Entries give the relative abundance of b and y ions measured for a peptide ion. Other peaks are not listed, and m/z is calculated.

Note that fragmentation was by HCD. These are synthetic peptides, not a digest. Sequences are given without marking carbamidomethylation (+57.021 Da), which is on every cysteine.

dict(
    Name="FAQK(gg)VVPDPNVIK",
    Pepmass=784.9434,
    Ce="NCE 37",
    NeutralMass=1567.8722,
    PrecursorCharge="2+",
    data=[(570.361,100,"y5"),(782.441,48,"y7"),(881.509,23,"y8"),(980.578,12,"y9"),(219.113,11,"b2"),(147.113,10,"y1"),(260.197,10,"y2"),(347.171,10,"b3"),(688.378,9,"b5"),(589.309,7,"b4"),(359.265,6,"y3"),(787.446,6,"b6"),(473.308,4,"y4"),(685.388,4,"y6"),(1222.715,4,"y10")]
)

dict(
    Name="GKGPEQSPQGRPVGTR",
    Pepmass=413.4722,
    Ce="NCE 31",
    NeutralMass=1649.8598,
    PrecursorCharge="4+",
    data=[(484.275,100,"y9^2"),(435.749,26,"y8^2"),(527.791,24,"y10^2"),(323.186,22,"y9^3"),(371.720,17,"y7^2"),(529.309,8,"y5"),(186.124,6,"b2"),(597.299,5,"b6"),(175.119,4,"y1"),(469.241,4,"b5"),(591.821,4,"y11^2"),(684.331,3,"b7"),(265.158,2,"y5^2"),(333.188,2,"y3"),(470.248,2,"y13^3"),(656.342,2,"y12^2"),(342.669,1,"b7^2")]
)

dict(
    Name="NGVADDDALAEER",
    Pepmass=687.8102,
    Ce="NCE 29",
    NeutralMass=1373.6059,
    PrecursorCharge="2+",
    data=[(1104.480,100,"y10"),(688.362,89,"y6"),(271.140,69,"b3"),(172.072,52,"b2"),(1033.443,35,"y9"),(918.416,20,"y8"),(504.241,19,"y4"),(803.389,16,"y7"),(617.325,12,"y5"),(304.162,11,"y2"),(175.119,10,"y1"),(433.204,8,"y3"),(342.177,5,"b4"),(1203.549,4,"y11")]
)

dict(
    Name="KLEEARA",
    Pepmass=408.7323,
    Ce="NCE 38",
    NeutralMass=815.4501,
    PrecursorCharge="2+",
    data=[(688.362,100,"y6"),(575.278,84,"y5"),(317.193,48,"y3"),(446.236,28,"y4"),(246.156,19,"y2"),(242.186,4,"b2"),(364.208,1,"b6^2"),(571.309,1,"b5")]
)

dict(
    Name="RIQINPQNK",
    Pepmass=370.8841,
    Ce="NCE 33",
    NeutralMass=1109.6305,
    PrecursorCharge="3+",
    data=[(398.251,100,"b3"),(486.267,42,"y4"),(270.192,38,"b2"),(261.156,22,"y2"),(511.335,20,"b4"),(147.113,13,"y1"),(243.637,13,"y4^2"),(625.378,8,"b5"),(389.214,5,"y3"),(199.629,4,"b3^2"),(600.310,3,"y5"),(195.111,2,"y3^2")]
)

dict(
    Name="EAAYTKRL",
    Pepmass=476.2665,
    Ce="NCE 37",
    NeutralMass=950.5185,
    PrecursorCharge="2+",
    data=[(517.346,100,"y4"),(680.409,63,"y5"),(751.446,58,"y6"),(201.087,28,"b2"),(416.298,26,"y3"),(376.227,17,"y6^2"),(340.708,14,"y5^2"),(410.719,13,"b7^2"),(288.203,12,"y2"),(822.483,9,"y7"),(411.745,7,"y7^2")]
)

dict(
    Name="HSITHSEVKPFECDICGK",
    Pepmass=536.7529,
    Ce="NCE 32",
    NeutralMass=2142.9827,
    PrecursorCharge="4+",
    data=[(1125.470,100,"y9"),(288.648,84,"b5^2"),(364.165,84,"y3"),(784.858,84,"y13^2"),(556.588,80,"b14^3"),(752.307,80,"y6"),(563.239,59,"y9^2"),(439.230,57,"b4"),(881.349,57,"y7"),(592.276,55,"y5"),(477.249,52,"y4"),(669.648,52,"y17^3"),(204.134,50,"y2"),(834.378,50,"b14^2"),(147.113,45,"y1"),(396.685,43,"b7^2"),(225.098,41,"b2"),(569.261,39,"y14^3"),(627.286,36,"y10^2"),(891.432,36,"b8"),(332.164,32,"b6^2"),(446.220,27,"b8^2"),(464.902,27,"b12^3"),(518.245,23,"b13^3"),(632.328,20,"b11^2"),(676.820,20,"y11^2"),(1028.418,20,"y8"),(576.289,16,"b5"),(421.888,14,"b11^3"),(890.920,11,"b15^2"),(338.182,9,"b3"),(372.865,9,"b10^3"),(376.657,9,"y6^2"),(602.943,9,"y15^3"),(696.849,9,"b12^2"),(741.342,9,"y12^2"),(510.267,7,"b9^2")]
)

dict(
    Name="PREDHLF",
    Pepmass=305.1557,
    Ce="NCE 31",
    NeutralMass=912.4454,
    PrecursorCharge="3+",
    data=[(498.231,100,"b4"),(166.086,35,"y1"),(635.290,24,"b5"),(318.148,18,"b5^2"),(249.619,14,"b4^2"),(254.161,13,"b2"),(383.204,4,"b3"),(279.170,3,"y2")]
)

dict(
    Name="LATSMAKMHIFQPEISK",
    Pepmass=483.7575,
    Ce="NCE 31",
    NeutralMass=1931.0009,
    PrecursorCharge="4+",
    data=[(573.324,100,"y5"),(823.923,45,"y14^2"),(234.145,36,"y2"),(848.451,34,"y7"),(583.301,31,"y15^3"),(185.128,30,"b2"),(347.229,28,"y3"),(714.887,28,"y12^2"),(780.407,28,"y13^2"),(606.980,26,"y16^3"),(486.244,24,"b9^2"),(287.166,21,"y5^2"),(147.113,16,"y1"),(549.618,15,"y14^3"),(679.368,11,"y11^2"),(701.383,10,"y6"),(615.321,9,"y10^2"),(680.349,9,"b12^2"),(961.535,9,"y8"),(476.271,8,"y4"),(542.786,7,"b10^2"),(549.801,7,"y9^2"),(971.480,7,"b9"),(520.607,6,"y13^3"),(616.320,5,"b11^2"),(874.447,5,"y15^2"),(1098.594,5,"y9"),(529.267,4,"b14^3"),(1229.635,4,"y10"),(286.176,3,"b3"),(595.972,3,"b16^3"),(834.421,3,"b8"),(424.729,2,"y7^2"),(481.271,1,"y8^2"),(793.397,1,"b14^2")]
)